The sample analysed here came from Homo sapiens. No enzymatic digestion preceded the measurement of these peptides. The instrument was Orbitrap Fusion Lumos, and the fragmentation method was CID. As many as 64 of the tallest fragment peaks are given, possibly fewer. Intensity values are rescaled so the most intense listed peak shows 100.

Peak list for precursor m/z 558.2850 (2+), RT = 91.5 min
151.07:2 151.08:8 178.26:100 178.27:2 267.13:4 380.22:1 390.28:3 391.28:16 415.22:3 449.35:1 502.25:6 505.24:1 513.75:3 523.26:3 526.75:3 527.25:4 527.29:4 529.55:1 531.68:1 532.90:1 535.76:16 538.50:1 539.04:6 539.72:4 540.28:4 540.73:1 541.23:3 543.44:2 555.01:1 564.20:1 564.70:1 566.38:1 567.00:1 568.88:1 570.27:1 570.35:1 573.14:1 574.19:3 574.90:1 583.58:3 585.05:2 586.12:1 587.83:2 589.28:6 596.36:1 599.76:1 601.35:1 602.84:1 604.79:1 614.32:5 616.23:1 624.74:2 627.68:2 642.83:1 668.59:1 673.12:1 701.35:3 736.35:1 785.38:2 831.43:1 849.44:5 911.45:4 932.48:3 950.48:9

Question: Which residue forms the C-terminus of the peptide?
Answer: Phenylalanine, written F.

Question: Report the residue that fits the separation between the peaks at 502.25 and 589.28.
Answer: The gap comes to 87.03. The residue that fits is serine (S), residue mass 87.03.

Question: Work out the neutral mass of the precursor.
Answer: Applying (m/z − 1.00728) × 2 yields 1114.555 Da.

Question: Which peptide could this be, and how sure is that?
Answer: SVLDSSFLTF 0.99

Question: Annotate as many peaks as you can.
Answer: 950.48: b9, 502.25: b5, 589.28: b6, 614.32: y5, 849.44: b8, 267.13: y2, 911.45: y8-H2O, 527.29: y4, 701.35: y6, 932.48: b9-H2O, 415.22: b4, 380.22: y3, 831.43: b8-H2O, 736.35: b7